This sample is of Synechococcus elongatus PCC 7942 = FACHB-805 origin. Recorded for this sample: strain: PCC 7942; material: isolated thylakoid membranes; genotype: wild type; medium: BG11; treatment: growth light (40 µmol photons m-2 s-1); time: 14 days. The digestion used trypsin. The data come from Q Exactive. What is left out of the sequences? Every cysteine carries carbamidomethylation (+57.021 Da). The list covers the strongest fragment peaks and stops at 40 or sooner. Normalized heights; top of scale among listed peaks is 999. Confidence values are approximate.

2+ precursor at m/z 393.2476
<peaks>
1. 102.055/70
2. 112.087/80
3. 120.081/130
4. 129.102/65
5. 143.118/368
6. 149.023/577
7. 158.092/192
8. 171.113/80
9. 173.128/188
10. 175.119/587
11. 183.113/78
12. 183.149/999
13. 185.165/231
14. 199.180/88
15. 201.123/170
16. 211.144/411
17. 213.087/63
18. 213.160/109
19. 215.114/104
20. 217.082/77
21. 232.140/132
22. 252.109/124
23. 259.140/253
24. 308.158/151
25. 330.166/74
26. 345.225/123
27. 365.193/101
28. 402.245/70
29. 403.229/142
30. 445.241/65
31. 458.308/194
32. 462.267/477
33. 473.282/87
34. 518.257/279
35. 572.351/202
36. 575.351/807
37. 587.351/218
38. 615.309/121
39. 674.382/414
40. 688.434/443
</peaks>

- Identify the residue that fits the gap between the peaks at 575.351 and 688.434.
  With a residue mass of 113.084, leucine or isoleucine (L/I) matches the gap of 113.083.

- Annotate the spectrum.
  175.119 [y1] | 462.267 [y4] | 575.351 [y5] | 688.434 [y6] | 211.144 [b2] | 158.092 [y1-NH3] | 259.140 [y2-NH3] | 445.241 [y4-NH3] | 183.149 [a2] | 173.128 [IS-CO internal] | 183.113 [IS-H2O internal] | 201.123 [IS internal] | 112.087 [immonium R-NH3]

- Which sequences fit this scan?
  PLISVTR
Confidence: 95%
Also possible: none close

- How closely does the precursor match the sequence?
  The deviation from the calculated m/z of 393.2476 is -0.1 ppm.

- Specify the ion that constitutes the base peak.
  Ion: a2. m/z: 183.149. Corresponds to the first 2 residues (PL), charge 1+, minus CO.